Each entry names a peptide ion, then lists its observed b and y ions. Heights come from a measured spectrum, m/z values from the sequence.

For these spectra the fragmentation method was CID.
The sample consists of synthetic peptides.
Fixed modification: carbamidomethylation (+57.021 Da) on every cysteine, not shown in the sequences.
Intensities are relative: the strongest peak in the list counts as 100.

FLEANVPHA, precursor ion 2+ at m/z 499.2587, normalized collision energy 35
227.114, int 2.0 <y2>
261.160, int 41.0 <b2>
324.167, int 25.0 <y3>
369.182, int 2.0 <y7++>
390.202, int 15.0 <b3>
423.235, int 10.0 <y4>
425.725, int 5.0 <y8++>
454.735, int 44.0 <b8++>
461.239, int 8.0 <b4>
537.278, int 11.0 <y5>
575.282, int 4.0 <b5>
608.315, int 29.0 <y6>
674.351, int 6.0 <b6>
737.358, int 100.0 <y7>
850.442, int 1.0 <y8>

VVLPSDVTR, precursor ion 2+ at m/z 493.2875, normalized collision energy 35
199.144, int 36.0 <b2>
312.228, int 31.0 <b3>
337.677, int 9.0 <y6++>
394.219, int 65.0 <y7++>
577.294, int 2.0 <y5>
674.347, int 100.0 <y6>
787.431, int 50.0 <y7>

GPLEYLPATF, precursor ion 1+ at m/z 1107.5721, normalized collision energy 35
397.208, int 3.0 <b4>
435.224, int 17.0 <y4>
548.308, int 15.0 <y5>
560.271, int 8.0 <b5>
673.356, int 100.0 <b6>
711.371, int 5.0 <y6>
770.408, int 4.0 <b7>
840.414, int 3.0 <y7>
841.445, int 24.0 <b8>
942.493, int 59.0 <b9>
953.498, int 2.0 <y8>
1050.551, int 3.0 <y9>

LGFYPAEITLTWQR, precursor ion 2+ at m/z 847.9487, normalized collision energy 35
303.178, int 3.0 <y2>
318.181, int 7.0 <b3>
481.245, int 5.0 <b4>
489.257, int 10.0 <y3>
578.297, int 2.0 <b5>
590.305, int 22.0 <y4>
607.830, int 18.0 <y10++>
649.334, int 3.0 <b6>
689.362, int 18.0 <y11++>
703.389, int 15.0 <y5>
762.896, int 2.0 <y12++>
778.377, int 7.0 <b7>
791.407, int 3.0 <y13++>
804.436, int 28.0 <y6>
891.461, int 11.0 <b8>
917.520, int 14.0 <y7>
992.509, int 6.0 <b9>
1046.563, int 9.0 <y8>
1105.593, int 9.0 <b10>
1117.600, int 7.0 <y9>
1206.641, int 4.0 <b11>
1214.653, int 100.0 <y10>
1377.716, int 4.0 <y11>
1392.720, int 1.0 <b12>
1520.778, int 2.0 <b13>

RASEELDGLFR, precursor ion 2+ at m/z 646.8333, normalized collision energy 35
322.187, int 1.0 <y2>
444.220, int 6.0 <b4>
492.293, int 100.0 <y4>
573.263, int 11.0 <b5>
607.320, int 2.0 <y5>
686.347, int 4.0 <b6>
720.404, int 9.0 <y6>
801.374, int 99.0 <b7>
849.446, int 8.0 <y7>
858.395, int 6.0 <b8>
971.479, int 13.0 <b9>
978.489, int 1.0 <y8>
1065.521, int 4.0 <y9>
1118.548, int 9.0 <b10>
1136.558, int 7.0 <y10>

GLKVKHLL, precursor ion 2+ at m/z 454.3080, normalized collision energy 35
171.113, int 4.0 <b2>
245.186, int 11.0 <y2>
263.689, int 4.0 <b5++>
299.208, int 5.0 <b3>
332.219, int 3.0 <b6++>
369.255, int 43.0 <y6++>
382.245, int 24.0 <y3>
388.761, int 100.0 <b7++>
398.276, int 71.0 <b4>
425.797, int 8.0 <y7++>
510.340, int 15.0 <y4>
526.371, int 11.0 <b5>
609.408, int 28.0 <y5>
663.430, int 5.0 <b6>
737.503, int 10.0 <y6>
776.514, int 4.0 <b7>

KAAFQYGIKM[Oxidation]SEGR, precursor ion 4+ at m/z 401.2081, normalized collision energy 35
136.092, int 10.0 <b3++>
175.119, int 2.0 <y1>
232.140, int 4.0 <y2>
271.176, int 2.0 <b3>
273.655, int 30.0 <b5++>
279.481, int 1.0 <y7+++>
298.129, int 8.0 <y5++>
352.843, int 19.0 <y9+++>
355.187, int 16.0 <b6++>
361.183, int 1.0 <y3>
362.176, int 9.0 <y6++>
383.698, int 9.0 <b7++>
385.539, int 3.0 <b10+++>
395.529, int 3.0 <y10+++>
418.245, int 20.0 <b4>
440.240, int 2.0 <b8++>
444.552, int 1.0 <y11+++>
447.229, int 63.0 <y8++>
448.215, int 40.0 <y4>
457.564, int 2.0 <b12+++>
468.231, int 1.0 <y12+++>
491.910, int 3.0 <y13+++>
528.761, int 100.0 <y9++>
546.303, int 21.0 <b5>
709.367, int 2.0 <b6>

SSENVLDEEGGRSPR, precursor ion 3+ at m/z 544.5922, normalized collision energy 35
175.119, int 4.0 <y1>
286.667, int 7.0 <y5++>
304.114, int 2.0 <b3>
379.699, int 4.0 <y7++>
418.157, int 4.0 <b4>
444.220, int 17.0 <y8++>
501.734, int 33.0 <y9++>
517.225, int 27.0 <b5>
558.276, int 100.0 <y10++>
607.810, int 28.0 <y11++>
630.309, int 4.0 <b6>
664.831, int 59.0 <y12++>
729.353, int 81.0 <y13++>
745.336, int 2.0 <b7>
772.869, int 8.0 <y14++>

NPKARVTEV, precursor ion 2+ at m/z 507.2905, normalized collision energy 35
212.103, int 2.6 <b2>
340.198, int 2.6 <b3>
384.230, int 5.3 <b7++>
401.743, int 100.0 <y7++>
411.235, int 2.6 <b4>
448.751, int 73.7 <b8++>
450.269, int 79.0 <y8++>
603.346, int 7.9 <y5>
674.383, int 36.8 <y6>
767.452, int 2.6 <b7>
802.478, int 13.2 <y7>
896.495, int 2.6 <b8>
899.531, int 2.6 <y8>

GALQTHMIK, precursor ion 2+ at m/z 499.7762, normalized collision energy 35
147.113, int 10.0 <y1>
242.150, int 31.0 <b3>
260.197, int 18.0 <y2>
315.176, int 2.0 <y5++>
370.208, int 26.0 <b4>
379.205, int 8.0 <y6++>
391.237, int 31.0 <y3>
426.723, int 20.0 <b8++>
435.747, int 100.0 <y7++>
471.256, int 39.0 <b5>
528.296, int 25.0 <y4>
608.315, int 20.0 <b6>
629.344, int 75.0 <y5>
739.356, int 47.0 <b7>
757.403, int 49.0 <y6>
852.440, int 77.0 <b8>
870.487, int 29.0 <y7>